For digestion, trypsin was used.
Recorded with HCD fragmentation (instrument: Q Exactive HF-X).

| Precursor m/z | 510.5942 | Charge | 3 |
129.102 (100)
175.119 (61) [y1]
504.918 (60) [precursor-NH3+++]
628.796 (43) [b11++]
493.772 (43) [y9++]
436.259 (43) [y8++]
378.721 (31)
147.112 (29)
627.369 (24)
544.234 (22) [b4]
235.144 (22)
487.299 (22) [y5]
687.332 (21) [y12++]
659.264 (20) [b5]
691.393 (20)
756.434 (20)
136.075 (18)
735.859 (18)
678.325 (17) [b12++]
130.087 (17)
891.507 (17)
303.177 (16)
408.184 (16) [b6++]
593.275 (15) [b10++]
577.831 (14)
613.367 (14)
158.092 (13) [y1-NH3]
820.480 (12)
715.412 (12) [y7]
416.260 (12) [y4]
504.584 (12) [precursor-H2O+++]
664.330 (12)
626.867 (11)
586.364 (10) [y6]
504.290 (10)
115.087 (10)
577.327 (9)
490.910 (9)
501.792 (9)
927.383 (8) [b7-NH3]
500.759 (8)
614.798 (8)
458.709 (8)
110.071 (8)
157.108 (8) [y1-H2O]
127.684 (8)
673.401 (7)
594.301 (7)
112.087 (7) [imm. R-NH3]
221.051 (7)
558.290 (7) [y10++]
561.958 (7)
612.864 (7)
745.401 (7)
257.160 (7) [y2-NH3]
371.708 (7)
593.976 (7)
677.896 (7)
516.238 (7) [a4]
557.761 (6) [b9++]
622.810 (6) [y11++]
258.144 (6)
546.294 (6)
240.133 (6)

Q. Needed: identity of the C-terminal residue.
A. Residue: arginine (R).

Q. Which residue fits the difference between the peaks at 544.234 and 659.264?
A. The spacing of 115.030 matches aspartate (D), whose residue mass is 115.027.

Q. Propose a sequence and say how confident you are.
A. REEEDREVAAAVR
Posterior probability: 99%
Other candidates: none

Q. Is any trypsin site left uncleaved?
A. 2, namely after R1 and R6.